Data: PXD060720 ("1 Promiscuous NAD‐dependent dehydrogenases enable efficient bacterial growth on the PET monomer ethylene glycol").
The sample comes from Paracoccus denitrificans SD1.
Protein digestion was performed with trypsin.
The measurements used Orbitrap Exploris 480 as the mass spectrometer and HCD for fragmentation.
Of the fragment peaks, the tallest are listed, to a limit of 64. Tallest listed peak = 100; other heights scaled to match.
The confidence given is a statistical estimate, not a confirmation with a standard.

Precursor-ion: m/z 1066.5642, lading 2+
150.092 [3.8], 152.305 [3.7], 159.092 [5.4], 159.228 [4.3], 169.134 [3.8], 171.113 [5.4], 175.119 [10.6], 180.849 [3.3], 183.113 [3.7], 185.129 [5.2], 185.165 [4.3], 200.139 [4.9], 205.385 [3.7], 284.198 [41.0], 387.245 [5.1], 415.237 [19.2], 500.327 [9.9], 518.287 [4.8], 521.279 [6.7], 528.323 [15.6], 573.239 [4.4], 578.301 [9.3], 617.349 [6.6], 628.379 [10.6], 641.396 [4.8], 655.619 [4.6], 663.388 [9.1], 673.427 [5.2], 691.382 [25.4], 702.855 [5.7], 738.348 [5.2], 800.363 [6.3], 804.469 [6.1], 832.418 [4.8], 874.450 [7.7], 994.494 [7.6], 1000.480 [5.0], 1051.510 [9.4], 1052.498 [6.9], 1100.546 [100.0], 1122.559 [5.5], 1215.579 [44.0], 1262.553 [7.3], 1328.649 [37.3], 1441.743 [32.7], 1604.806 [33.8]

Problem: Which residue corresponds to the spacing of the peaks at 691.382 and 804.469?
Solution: The interval measures 113.087 and matches leucine or isoleucine (L/I), residue mass 113.084.

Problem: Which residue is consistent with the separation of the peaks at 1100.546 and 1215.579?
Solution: Difference 115.033, in line with aspartate (D) (residue mass 115.027).

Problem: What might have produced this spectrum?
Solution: GLLMLYLLDPEGAEVEELK
Estimated probability: 99%

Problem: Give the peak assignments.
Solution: 171.113 -> b2+; 284.198 -> b3+; 387.245 -> a4+; 415.237 -> b4+; 500.327 -> a5+; 518.287 -> y4+; 521.279 -> int LMLY; 528.323 -> b5+; 617.349 -> y5+; 663.388 -> a6+; 691.382 -> b6+; 804.469 -> b7+; 874.450 -> y8+; 1100.546 -> y10+; 1215.579 -> y11+; 1328.649 -> y12+; 1441.743 -> y13+; 1604.806 -> y14+

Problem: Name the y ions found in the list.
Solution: y4, y5, y8, y10, y11, y12, y13 and y14.

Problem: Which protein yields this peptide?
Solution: Endonuclease (Pden_2088, A1B3T6), residues 896 to 914.

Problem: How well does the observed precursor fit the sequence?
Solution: Compared with the calculated m/z (1066.5634), the error amounts to +0.7 ppm.

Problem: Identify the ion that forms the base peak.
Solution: The m/z 1100.546 peak is y10+, meaning the last 10 residues (PEGAEVEELK), charge 1+.